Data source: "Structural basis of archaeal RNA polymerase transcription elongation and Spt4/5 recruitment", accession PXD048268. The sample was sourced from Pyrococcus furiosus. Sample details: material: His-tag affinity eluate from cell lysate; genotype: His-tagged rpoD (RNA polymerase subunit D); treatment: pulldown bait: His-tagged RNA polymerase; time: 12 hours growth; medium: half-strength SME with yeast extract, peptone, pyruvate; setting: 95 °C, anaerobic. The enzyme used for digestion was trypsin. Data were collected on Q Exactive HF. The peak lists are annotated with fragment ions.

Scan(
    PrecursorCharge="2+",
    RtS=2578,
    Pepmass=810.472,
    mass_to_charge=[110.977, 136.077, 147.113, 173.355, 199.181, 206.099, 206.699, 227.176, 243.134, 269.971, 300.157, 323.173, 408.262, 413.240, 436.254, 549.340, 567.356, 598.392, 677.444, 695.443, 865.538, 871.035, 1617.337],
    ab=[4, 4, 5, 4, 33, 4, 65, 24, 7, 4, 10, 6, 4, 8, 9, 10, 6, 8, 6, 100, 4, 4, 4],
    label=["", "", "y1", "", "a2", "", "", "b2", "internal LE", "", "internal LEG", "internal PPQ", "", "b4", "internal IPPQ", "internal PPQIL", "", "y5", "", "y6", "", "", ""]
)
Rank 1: LLEGIDNGIPPQILK
Estimated probability: 0.90
Formula: C74H126N18O22; Calculated mass: 1618.9294 Da; Share of listed intensity explained: 66%; Bonds covered: 5 of 14; From protein: Vitamin B12-dependent ribonucleoside-diphosphate reductase (rnr, E7FHX6); Protein positions: 520-534; Protein's organism: Pyrococcus furiosus; Residues the ladder does not order: E3-G4, I5-I9, P11-L14